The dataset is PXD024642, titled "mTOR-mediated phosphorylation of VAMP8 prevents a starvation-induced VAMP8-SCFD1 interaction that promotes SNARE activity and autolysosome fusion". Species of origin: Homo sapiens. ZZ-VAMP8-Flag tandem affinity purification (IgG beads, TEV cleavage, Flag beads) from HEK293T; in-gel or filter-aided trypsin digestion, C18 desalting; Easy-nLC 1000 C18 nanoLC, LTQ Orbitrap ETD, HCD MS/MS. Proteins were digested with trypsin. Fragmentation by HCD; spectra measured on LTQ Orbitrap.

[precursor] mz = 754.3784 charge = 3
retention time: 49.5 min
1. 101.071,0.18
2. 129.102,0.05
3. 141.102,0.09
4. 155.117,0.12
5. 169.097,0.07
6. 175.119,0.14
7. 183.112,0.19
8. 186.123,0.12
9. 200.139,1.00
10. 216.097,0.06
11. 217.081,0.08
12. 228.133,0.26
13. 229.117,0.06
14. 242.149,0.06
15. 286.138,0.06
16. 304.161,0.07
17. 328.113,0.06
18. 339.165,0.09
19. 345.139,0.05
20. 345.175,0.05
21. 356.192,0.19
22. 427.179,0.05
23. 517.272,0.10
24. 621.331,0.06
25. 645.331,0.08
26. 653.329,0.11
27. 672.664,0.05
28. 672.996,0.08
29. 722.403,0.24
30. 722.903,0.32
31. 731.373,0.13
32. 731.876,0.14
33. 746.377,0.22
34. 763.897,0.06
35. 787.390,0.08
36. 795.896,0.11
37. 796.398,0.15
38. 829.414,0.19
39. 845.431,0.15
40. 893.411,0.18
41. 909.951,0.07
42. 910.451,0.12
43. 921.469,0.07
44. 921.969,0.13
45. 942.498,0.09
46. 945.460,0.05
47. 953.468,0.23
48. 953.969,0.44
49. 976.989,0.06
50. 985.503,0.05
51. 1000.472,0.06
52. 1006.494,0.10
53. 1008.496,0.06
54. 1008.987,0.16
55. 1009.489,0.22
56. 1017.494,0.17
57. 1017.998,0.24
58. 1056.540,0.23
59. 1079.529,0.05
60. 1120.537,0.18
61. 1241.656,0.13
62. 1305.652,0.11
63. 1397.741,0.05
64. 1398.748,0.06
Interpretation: NLQSEVEGVK(+57.02)NIM(+15.99)TQNVER
P(correct): 0.90
Other possibilities: none in contention
Modified residues: carbamidomethylation on K10 and oxidation on M13; Calculated mass: 2260.1118 Da; Matched intensity: 80%; Protein match: Vesicle-associated membrane protein 8 (VAMP8, Q9BV40); Observed mass: 2260.113 Da
Fragment ions: 200.139 a2 | 953.969 y16++ M+1 | 228.133 b2 | 1017.998 y17++ M+1 | 1056.540 y9-CH4SO | 953.468 y16++ | 746.377 y6 | 1009.489 y17-NH3++ M+1 | 829.414 y7-CH4SO | 356.192 b3 | 101.071 imm(Q) | 893.411 y7 | 1120.537 y9 | 1017.494 y17++ | 1008.987 y17-NH3++ | 796.398 y13++ M+1 | 845.431 y14++ | 175.119 y1 | 731.876 y12++ M+1 | 1241.656 y10-CH4SO | 731.373 y12++ | 921.969 y16-CH4SO++ M+1 | 910.451 y15++ M+1 | 795.896 y13++ | 653.329 y10++ | 1305.652 y10 | 1006.494 y8 | 517.272 y4 | 942.498 y8-CH4SO | 339.165 b3-NH3 | 645.331 y5 | 787.390 y13-NH3++ | 217.081 internal SE | 921.469 y16-CH4SO++ | 304.161 y2 | 909.951 y15++ | 216.097 internal QS | 1398.748 y12-CH4SO M+1 | 1008.496 y17-H2O++ | 763.897 y13-CH4SO++ | 229.117 internal EV | 286.138 internal VEG | 621.331 y10-CH4SO++ | 242.149 internal LQ | 1397.741 y12-CH4SO | 985.503 y17-CH4SO++ | 345.139 internal QSE